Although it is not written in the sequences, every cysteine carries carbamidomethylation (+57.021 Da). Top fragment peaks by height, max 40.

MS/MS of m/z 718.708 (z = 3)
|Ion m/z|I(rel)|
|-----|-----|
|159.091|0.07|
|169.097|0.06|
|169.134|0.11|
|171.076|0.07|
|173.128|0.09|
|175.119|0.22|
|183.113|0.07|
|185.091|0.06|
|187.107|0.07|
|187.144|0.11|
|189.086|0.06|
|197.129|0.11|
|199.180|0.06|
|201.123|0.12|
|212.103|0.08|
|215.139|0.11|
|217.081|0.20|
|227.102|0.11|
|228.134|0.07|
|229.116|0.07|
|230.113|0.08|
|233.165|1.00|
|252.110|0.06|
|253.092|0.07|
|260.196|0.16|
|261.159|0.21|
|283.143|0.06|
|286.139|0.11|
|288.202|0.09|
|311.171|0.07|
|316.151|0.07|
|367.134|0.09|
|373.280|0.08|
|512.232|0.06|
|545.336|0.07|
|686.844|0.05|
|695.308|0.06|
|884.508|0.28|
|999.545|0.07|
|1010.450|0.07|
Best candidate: FITDVGATVNHDPEIGDLLK
Confidence: high, 90%
Chemical formula: C96H152N24O32
Calculated monoisotopic mass: 2153.1004 Da
Share of listed intensity explained: 73%
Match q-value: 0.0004
Neutral mass: 2153.102 Da
Stretches of unproven order: F1-I2, T3-D12, P13-D17, L19-K20
Explained peaks:
260.196: y2
373.280: y3
187.144: y3²⁺
884.508: y8
261.159: b2
233.165: a2
173.128: int TV-CO
183.113: int TV-H2O
189.086: int TD-CO
197.129: int IT-H2O
201.123: int TV
212.103: int GAT-H2O
215.139: int IT
217.081: int TD
227.102: int PE
228.134: int VGA
229.116: int DL
230.113: int GAT
252.110: int NH
253.092: int HD
286.139: int IGD
316.151: int TDV
367.134: int NHD
512.232: int PEIGD

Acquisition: Peptides were generated by digestion with trypsin. Spectra were acquired by HCD fragmentation.